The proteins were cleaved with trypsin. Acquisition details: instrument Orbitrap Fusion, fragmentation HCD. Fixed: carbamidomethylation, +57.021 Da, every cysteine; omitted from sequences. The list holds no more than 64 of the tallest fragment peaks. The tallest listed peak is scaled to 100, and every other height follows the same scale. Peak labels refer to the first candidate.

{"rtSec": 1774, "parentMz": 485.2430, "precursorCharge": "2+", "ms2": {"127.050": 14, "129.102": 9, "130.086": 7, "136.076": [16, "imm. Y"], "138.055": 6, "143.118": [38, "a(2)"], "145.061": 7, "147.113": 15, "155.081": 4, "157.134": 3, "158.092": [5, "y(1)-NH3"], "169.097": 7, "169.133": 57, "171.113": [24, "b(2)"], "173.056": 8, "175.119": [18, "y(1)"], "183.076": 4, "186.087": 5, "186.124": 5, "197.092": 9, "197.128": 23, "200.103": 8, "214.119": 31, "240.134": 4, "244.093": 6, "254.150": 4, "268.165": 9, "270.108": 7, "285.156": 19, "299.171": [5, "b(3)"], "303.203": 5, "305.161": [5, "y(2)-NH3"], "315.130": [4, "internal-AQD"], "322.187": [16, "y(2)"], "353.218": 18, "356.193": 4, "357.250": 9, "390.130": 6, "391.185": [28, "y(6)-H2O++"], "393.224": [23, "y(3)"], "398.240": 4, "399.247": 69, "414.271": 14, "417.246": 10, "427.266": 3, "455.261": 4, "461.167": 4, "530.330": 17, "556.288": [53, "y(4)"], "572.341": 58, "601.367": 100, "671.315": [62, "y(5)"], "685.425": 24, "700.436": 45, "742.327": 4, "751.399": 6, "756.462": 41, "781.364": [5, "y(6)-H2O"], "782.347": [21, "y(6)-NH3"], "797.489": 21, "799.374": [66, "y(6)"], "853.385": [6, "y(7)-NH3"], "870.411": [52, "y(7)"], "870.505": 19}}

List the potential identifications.
VAQDYAFR
Chance of being right: 99%
Likely interfering peptide: VNAISAGPIK (2+, m/z 485.29): y(1) 147.113, b(2) 214.119, b(3) 285.156, y(3) 357.250, b(4) 398.240, y(4) 414.271, y(6) 572.341, y(7) 685.425, y(8) 756.462, y(9) 870.505